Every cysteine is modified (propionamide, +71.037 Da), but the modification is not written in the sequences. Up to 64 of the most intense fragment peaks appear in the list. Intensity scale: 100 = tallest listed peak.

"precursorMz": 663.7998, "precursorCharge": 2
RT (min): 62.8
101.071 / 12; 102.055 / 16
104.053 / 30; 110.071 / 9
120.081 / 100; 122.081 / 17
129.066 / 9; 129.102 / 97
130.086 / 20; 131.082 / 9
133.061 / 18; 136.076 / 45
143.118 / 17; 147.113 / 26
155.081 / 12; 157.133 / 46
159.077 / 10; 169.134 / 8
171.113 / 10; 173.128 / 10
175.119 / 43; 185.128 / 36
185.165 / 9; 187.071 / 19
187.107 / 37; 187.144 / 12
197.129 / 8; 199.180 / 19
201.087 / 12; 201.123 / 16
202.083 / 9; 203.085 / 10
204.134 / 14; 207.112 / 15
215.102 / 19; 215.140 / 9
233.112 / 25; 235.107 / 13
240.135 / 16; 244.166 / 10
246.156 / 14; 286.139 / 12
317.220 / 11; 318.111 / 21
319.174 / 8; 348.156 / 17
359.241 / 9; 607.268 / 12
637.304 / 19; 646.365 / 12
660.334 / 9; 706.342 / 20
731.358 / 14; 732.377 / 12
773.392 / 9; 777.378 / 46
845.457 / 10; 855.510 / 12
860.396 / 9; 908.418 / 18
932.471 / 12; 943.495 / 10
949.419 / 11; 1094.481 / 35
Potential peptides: {"FSEKDVAMADVD": "98%"}
Formula: C56H87N13O22S | Theoretical neutral mass: 1325.5809 Da | Cleavages seen: 6 of 11 | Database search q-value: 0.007 | Protein: KOW domain-containing protein (PANT1444_LOCUS5084, A0A7S0HHD8) | Location: 154-165 | Measured neutral mass: 1325.585 Da
Ions assigned: 233.112 = y(2) | 235.107 = b(2) | 607.268 = b(5) | 706.342 = b(6) | 777.378 = b(7) | 908.418 = b(8) | 1094.481 = b(10) | 215.102 = y(2)-H2O | 207.112 = a(2) | 286.139 = int. DVA | 318.111 = int. MAD | 102.055 = Imm-E | 104.053 = Imm-M | 120.081 = Imm-F

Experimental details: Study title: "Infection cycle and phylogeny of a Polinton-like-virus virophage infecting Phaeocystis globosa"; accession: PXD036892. The sample: method: Q Exactive HF. Protease used: trypsin. Fragmentation by HCD.